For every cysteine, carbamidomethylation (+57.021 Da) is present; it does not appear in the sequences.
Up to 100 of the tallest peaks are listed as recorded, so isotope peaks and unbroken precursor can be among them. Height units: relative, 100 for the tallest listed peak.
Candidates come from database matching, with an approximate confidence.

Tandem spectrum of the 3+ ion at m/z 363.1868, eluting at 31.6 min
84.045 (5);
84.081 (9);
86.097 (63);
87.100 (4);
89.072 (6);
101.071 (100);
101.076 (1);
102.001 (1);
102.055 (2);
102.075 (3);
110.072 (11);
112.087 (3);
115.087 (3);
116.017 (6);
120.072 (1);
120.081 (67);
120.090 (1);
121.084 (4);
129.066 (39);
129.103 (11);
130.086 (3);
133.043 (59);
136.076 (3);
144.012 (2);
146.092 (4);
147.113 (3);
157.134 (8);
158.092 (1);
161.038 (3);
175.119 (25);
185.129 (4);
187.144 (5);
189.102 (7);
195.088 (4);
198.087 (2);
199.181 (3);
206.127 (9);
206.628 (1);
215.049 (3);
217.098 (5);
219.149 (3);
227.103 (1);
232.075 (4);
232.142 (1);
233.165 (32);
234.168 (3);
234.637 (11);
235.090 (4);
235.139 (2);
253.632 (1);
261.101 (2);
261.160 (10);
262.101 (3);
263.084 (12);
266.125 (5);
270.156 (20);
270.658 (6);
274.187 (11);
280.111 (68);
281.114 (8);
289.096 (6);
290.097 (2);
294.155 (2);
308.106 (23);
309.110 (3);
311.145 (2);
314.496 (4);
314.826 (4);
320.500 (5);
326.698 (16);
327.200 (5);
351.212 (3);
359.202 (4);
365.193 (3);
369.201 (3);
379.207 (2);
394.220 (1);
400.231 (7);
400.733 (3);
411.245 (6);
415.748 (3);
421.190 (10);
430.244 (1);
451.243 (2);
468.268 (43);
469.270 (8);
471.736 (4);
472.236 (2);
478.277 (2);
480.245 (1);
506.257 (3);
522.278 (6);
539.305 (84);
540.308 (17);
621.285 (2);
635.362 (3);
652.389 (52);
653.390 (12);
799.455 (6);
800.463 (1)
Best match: GACFLAGHVR, firm
Mods: only the fixed ones | Formula: C47H74N16O12S | Error: -0.7 ppm | Matched intensity: 86% | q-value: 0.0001 | Precursor neutral mass: 1086.539 Da | Residues the ladder does not order: G1-A2
Matched peaks: Imm-L/I = 86.097, Imm-L/I isotope = 87.100, a2 = 101.071, Imm-H = 110.072, Imm-R-NH3 = 112.087, Imm-F = 120.081, Imm-F isotope = 121.084, b2 = 129.066, Imm-C(cam) = 133.043, int. LA-CO = 157.134, y1-NH3 = 158.092, y1 = 175.119, int. LA = 185.129, int. GH = 195.088, y3++ = 206.127, y3++ isotope = 206.628, int. AC = 232.075, int. FL-CO = 233.165, int. FL-CO isotope = 234.168, y4++ = 234.637, y4++ isotope = 235.139, a3 = 261.101, int. FL = 261.160, int. AGH = 266.125, y5++ = 270.156, y5++ isotope = 270.658, y2 = 274.187, int. CF-CO = 280.111, int. CF-CO isotope = 281.114, b3 = 289.096, b3 isotope = 290.097, int. GHV = 294.155, int. CF = 308.106, int. CF isotope = 309.110, y8+++ = 320.500, y6++ = 326.698, y6++ isotope = 327.200, int. AGHV = 365.193, int. LAGH = 379.207, y3-NH3 = 394.220, y7++ = 400.231, y7++ isotope = 400.733, y3 = 411.245, int. CFL = 421.190, y4-NH3 = 451.243, y4 = 468.268, y4 isotope = 469.270, y8-NH3++ = 471.736, y8-NH3++ isotope = 472.236, y8++ = 480.245, y5-NH3 = 522.278, y5 = 539.305, y5 isotope = 540.308, y6-NH3 = 635.362, y6 = 652.389, y6 isotope = 653.390, y7 = 799.455, y7 isotope = 800.463

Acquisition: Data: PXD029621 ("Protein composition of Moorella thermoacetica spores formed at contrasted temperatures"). Sample from Moorella thermoacetica ATCC 39073. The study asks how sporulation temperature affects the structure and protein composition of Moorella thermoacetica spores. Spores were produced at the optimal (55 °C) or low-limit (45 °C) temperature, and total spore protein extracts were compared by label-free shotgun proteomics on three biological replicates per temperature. The digestion used trypsin. Fragmentation was carried out by HCD, with Exactive Plus as the instrument.